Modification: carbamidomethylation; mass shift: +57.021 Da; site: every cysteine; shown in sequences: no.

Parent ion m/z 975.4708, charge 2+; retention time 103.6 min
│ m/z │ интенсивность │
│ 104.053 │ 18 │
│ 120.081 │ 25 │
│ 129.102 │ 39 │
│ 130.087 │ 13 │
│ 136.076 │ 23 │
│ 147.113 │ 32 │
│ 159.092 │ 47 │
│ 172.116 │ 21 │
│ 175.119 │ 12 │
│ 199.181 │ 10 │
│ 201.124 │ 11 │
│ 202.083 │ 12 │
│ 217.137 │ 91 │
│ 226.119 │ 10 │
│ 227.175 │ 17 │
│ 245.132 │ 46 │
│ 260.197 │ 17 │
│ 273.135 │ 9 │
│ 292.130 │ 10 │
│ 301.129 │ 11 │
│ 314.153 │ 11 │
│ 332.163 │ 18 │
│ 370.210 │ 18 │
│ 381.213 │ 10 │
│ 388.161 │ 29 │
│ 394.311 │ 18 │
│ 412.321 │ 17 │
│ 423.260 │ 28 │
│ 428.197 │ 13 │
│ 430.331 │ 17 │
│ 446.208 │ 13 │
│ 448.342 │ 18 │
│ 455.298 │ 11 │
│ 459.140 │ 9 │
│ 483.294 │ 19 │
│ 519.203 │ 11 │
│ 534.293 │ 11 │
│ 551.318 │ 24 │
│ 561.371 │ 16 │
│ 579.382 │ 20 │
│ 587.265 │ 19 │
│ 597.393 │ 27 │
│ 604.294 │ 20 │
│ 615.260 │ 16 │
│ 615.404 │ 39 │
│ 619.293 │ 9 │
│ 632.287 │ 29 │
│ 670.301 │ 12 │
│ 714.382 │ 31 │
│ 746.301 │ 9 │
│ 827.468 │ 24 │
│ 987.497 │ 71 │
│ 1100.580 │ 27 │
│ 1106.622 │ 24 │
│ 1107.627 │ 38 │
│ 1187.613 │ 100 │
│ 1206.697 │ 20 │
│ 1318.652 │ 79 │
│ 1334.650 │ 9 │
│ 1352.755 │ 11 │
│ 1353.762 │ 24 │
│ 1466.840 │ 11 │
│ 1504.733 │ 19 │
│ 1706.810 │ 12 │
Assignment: MLSNWMSICLYQYLK
Match probability: 0.99
Modified residues: only the fixed ones | Monoisotopic mass: 1948.9249 Da | Precursor error: +1.1 ppm | Protein: Plexin-B2 (PLXNB2, O15031) | Taxon: Homo sapiens | Residues whose order the peaks leave open: M1-L2
Explained peaks: 104.053: Imm-M | 129.102: y1-H2O | 130.087: y1-NH3 | 136.076: Imm-Y | 147.113: y1 | 159.092: Imm-W | 201.124: int(LS) | 202.083: int(SN) | 217.137: a2 | 245.132: b2 | 260.197: y2 | 273.135: int(NW-CO) | 292.130: int(YQ) | 301.129: int(NW) | 314.153: b3-H2O | 332.163: b3 | 388.161: int(SNW) | 423.260: y3 | 428.197: b4-H2O | 446.208: b4 | 519.203: int(SNWM) | 534.293: y4-NH3 | 551.318: y4 | 604.294: a5 | 615.260: b5-NH3 | 632.287: b5 | 714.382: y5 | 746.301: b6-NH3 | 827.468: y6 | 987.497: y7 | 1100.580: y8 | 1187.613: y9 | 1318.652: y10 | 1504.733: y11

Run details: Organism: Homo sapiens. Experimental condition: material: kidney tissue; method: LC-MS/MS, Q Exactive HF. Protease used: trypsin. Fragmentation | HCD.